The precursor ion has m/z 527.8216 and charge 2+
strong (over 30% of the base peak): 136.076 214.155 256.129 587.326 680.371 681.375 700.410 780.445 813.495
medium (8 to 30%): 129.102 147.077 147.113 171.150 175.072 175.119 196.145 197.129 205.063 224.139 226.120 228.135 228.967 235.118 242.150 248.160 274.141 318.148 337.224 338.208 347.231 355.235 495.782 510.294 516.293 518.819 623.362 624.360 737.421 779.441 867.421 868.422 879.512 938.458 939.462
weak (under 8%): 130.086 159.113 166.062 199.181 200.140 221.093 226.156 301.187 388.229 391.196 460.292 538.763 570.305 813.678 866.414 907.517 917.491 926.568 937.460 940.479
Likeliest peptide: QLLLAQVNR (very strong)
Theoretical neutral mass: 1053.6295 Da; Precursor error: -0.8 ppm; Share of listed intensity explained: 31%; Bond coverage: 6 of 8
Assignments:
- 175.119: y1
- 388.229: y3
- 516.293: y4
- 587.326: y5
- 700.410: y6
- 813.495: y7
- 242.150: b2
- 355.235: b3
- 570.305: y5-17
- 224.139: b2-18
- 337.224: b3-18
- 338.208: b3-17
- 214.155: a2
- 518.819: precursor-18^2+
Likely also present: M[Oxidation]GINLYVTK, charge 2, m/z 527.78; its peaks: y1 147.113, b2 205.063, y2 248.160, b3 318.148, y3 347.231, y4 510.294, y6 737.421

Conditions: Digestion: trypsin. Instrument and fragmentation method: Orbitrap Exploris 480, HCD.